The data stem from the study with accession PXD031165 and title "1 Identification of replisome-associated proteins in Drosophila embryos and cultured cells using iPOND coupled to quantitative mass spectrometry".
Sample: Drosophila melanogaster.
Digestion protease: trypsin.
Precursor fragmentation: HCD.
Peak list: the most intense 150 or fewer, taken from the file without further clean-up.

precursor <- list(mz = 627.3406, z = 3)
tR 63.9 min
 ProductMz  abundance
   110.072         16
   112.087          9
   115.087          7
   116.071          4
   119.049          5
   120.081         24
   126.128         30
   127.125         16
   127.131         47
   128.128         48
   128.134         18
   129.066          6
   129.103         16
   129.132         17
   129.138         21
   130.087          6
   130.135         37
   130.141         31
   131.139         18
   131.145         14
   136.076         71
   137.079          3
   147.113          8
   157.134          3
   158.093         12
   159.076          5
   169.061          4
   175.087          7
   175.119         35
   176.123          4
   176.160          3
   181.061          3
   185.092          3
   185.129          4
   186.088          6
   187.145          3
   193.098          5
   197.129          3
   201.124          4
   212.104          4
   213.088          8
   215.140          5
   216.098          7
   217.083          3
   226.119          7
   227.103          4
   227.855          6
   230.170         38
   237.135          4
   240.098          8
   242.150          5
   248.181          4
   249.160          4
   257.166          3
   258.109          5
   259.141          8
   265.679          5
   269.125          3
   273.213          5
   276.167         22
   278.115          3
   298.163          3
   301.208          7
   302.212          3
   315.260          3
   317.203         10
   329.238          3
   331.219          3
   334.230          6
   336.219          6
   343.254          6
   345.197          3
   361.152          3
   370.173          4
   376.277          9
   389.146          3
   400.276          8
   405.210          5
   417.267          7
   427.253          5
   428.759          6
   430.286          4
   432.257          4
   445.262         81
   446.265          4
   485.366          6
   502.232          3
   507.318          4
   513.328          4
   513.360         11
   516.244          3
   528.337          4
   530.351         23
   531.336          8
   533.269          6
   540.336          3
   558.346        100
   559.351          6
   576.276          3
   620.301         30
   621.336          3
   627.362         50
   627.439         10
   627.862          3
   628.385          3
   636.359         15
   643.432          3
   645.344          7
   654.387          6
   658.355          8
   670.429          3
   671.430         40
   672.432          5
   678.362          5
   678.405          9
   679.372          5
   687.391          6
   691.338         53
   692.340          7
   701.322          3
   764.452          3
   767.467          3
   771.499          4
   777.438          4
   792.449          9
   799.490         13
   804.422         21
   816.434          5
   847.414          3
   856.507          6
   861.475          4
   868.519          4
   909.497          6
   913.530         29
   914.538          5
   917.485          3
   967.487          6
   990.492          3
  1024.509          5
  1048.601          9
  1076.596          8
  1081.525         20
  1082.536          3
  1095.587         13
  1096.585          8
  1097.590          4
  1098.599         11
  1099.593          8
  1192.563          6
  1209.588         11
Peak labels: y1 (175.119); y2 (276.167); y3 (405.210); y4 (533.269); y5 (620.301); y6 (691.338); y7 (804.422); y8 (967.487); y9 (1024.509); y10 (1081.525); y11 (1209.588); b1 (317.203); b2 (445.262); b3 (558.346); b4 (671.430); b5 (799.490); b6 (856.507); b7 (913.530); b8 (1076.596); y1-NH3 (158.093); y2-NH3 (259.141); y4-NH3 (516.244); y11-NH3 (1192.563); b2-H2O (427.253); b3-H2O (540.336); a2 (417.267); a3 (530.351); a4 (643.432); a5 (771.499); a8 (1048.601); precursor-H2O(3+) (621.336); LA-CO internal (157.134); AS internal (159.076); LA internal (185.129); QG internal (186.088); SQ internal (216.098); QE-H2O internal (240.098); QI internal (242.150); QE internal (258.109); GGY internal (278.115); imm R-NH3 (112.087); imm Y (136.076); tag ion (230.170); tag reporter (126.128); tag reporter (127.125); tag reporter (127.131); tag reporter (128.128); tag reporter (128.134); tag reporter (129.132); tag reporter (129.138); tag reporter (130.135); tag reporter (130.141); tag reporter (131.139); tag reporter (131.145); imm Y M+1 (137.079); y1 M+1 (176.123); b2 M+1 (446.265); b3 M+1 (559.351); b4 M+1 (672.432); y6 M+1 (692.340); b7 M+1 (914.538); y10 M+1 (1082.536)
Sequence: (tmt)-SQILQGGYLASQETR (99%)
Calculated monoisotopic mass: 1879.0002 Da | Error: -0.1 ppm | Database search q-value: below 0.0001 | Stretches of unproven order: none